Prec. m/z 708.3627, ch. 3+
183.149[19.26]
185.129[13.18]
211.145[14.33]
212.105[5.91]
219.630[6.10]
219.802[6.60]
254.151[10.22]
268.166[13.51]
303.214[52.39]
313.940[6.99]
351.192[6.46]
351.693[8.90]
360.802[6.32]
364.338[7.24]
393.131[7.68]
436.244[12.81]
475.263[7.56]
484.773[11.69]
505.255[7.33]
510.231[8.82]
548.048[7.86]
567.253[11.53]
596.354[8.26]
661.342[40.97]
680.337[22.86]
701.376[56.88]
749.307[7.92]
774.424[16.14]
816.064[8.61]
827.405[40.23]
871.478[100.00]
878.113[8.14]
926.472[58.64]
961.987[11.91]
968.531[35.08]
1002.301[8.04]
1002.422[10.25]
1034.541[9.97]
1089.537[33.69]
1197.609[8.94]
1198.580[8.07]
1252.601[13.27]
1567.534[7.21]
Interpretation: DSAVHGIFVYYPIWGDKR - near certain
Modified residues: none | Theoretical neutral mass: 2122.0636 Da | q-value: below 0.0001 | Observed mass: 2122.066 Da | Order not fixed by the main ion series: D1-H5, G15-D16, K17-R18
Peak annotations: 303.214: y2 | 475.263: y4 | 661.342: y5 | 774.424: y6 | 871.478: y7 | 436.244: y7++ | 1034.541: y8 | 1197.609: y9 | 510.231: b5 | 567.253: b6 | 680.337: b7 | 827.405: b8 | 926.472: b9 | 1089.537: b10 | 1252.601: b11 | 183.149: int(PI-CO) | 211.145: int(PI)

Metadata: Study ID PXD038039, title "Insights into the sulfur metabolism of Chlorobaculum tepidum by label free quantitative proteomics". The sample was obtained from Chlorobaculum tepidum TLS. Conditions of this sample: material: whole cell lysate; time: 40 hours post incubation. The proteins were cleaved with trypsin. Fragmentation method: HCD.